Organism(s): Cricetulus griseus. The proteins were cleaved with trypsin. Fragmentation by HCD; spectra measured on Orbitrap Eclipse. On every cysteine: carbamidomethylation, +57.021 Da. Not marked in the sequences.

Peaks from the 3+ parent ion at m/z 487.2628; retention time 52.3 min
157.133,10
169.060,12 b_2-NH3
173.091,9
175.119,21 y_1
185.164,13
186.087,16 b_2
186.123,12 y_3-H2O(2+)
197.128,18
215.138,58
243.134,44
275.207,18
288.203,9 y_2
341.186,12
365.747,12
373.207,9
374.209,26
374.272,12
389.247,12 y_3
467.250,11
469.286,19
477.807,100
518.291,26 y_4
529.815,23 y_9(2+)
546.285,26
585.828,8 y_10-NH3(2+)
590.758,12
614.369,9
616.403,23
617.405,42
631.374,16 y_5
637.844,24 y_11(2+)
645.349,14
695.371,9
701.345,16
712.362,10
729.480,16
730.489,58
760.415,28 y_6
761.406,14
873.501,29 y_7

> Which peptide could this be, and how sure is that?
ANSEGKLEIETLR - 0.99

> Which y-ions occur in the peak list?
y1, y2, y3, y4, y5, y6, y7, y9 and y11.

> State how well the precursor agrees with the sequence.
m/z calculated: 487.2632. Resulting error: -0.9 ppm.

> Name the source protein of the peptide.
CAP-Gly domain-containing linker protein 1 isoform X1 (Clip1, A0A9J7GTR7), residues 781 to 793 (shared; other genes: 2).

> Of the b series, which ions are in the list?
b2.